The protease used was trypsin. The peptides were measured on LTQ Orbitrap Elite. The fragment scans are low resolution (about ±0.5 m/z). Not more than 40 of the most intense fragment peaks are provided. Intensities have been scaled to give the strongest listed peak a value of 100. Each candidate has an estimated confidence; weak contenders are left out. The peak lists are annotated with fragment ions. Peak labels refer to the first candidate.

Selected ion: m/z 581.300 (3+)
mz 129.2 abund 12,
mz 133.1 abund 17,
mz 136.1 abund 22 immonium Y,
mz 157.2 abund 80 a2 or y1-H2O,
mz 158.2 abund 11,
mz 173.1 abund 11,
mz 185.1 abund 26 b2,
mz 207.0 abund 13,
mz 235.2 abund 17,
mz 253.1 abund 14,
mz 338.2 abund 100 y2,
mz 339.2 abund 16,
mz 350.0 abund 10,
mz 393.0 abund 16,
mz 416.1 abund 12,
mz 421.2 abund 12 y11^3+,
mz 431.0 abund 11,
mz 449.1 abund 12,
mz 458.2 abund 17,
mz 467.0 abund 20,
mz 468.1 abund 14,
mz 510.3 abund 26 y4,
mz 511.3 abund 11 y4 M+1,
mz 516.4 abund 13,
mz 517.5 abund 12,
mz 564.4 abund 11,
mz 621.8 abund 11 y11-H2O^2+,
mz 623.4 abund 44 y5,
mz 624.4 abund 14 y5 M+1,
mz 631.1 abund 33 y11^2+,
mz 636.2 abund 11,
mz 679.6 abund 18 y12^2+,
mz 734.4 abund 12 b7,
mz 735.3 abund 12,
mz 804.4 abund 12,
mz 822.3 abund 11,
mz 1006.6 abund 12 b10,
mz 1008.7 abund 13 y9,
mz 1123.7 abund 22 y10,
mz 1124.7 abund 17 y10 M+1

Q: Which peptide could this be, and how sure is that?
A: AIISPHDANSLIGDYR
ID confidence: almost certain

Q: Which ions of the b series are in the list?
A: b2, b7 and b10.

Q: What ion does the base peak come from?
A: At m/z 338.2 the ion is y2, which denotes the last 2 residues (YR), charge 1+.

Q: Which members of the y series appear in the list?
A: y2, y4, y5, y9, y10, y11 and y12.

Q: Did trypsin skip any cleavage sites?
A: None.